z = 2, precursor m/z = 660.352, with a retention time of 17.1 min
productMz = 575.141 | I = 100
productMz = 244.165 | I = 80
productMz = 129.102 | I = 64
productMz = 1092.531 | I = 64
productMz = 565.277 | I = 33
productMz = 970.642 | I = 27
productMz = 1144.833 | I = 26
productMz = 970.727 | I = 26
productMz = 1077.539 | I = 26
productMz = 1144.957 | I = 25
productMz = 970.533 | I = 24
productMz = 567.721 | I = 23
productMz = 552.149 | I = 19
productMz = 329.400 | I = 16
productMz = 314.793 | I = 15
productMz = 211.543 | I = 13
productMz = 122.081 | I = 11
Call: KVNYDQTNLPK
Conf.: low
What each peak is: y2 = 244.165 | y1-18 = 129.102 | y9 = 1092.531

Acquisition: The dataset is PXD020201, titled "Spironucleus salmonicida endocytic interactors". This sample is of Spironucleus salmonicida origin. The study looks at the endocytic system of Giardia lamblia and related metamonads, including clathrin heavy chain (CHC) and light chain across lineages. For Spironucleus salmonicida, HA-tagged CHC interactors were identified by native (non-cross-linked) co-immunoprecipitation, with co-IPs from non-transgenic wild-type parasites as controls. Experimental condition: extract: native anti-HA co-immunoprecipitation eluate. The enzyme used for digestion was trypsin. Recorded on Orbitrap Fusion Lumos.